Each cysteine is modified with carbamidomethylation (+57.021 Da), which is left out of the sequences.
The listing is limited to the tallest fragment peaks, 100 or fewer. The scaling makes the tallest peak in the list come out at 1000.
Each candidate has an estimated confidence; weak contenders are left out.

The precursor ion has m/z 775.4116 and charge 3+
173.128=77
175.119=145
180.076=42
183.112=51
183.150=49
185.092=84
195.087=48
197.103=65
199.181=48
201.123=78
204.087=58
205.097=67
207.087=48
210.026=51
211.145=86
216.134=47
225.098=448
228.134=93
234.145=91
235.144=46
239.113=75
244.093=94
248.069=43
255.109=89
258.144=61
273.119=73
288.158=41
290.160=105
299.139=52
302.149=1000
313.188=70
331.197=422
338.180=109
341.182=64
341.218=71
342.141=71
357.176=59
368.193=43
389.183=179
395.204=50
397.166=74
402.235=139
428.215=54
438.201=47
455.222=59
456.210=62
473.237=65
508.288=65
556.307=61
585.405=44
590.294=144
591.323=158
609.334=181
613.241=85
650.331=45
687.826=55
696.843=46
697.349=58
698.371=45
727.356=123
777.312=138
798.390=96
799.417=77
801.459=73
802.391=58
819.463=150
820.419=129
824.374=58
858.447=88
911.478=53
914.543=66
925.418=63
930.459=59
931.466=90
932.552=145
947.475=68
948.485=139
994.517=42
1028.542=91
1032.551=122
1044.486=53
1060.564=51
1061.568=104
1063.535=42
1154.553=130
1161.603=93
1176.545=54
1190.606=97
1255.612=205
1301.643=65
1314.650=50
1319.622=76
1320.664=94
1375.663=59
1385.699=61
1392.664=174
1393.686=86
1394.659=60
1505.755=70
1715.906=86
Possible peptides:
* HSLGLTPIIHTNELAHGMAPSK (99%)
Cleavages seen: 16 of 21
Assigned peaks:
b2	225.098
y3	331.197
y12	1255.612
b6	609.334
y13	1392.664
b6-H2O	591.323
b8	819.463
b9	932.552
y6	590.294
y4	402.235
y11	1154.553
y7	727.356
b3	338.180
y8	798.390
y2	234.145
y16^2	858.447
y16	1715.906
AHGM internal	397.166
b8-H2O	801.459
y3-H2O	313.188
y14	1505.755
b9-H2O	914.543
b5	508.288
a2	197.103
SLG internal	258.144
NEL internal	357.176
y13^2+i	697.349
y13-H2O^2	687.826
NELA internal	428.215
y9	911.478
b4	395.204
b2-H2O	207.087
y2-H2O	216.134
y13^2	696.843
b13-H2O^2	698.371

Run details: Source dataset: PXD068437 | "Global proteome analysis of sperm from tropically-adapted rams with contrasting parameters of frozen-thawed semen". Sample from Ovis aries. The protease here was trypsin. Source instrument: Q Exactive Plus.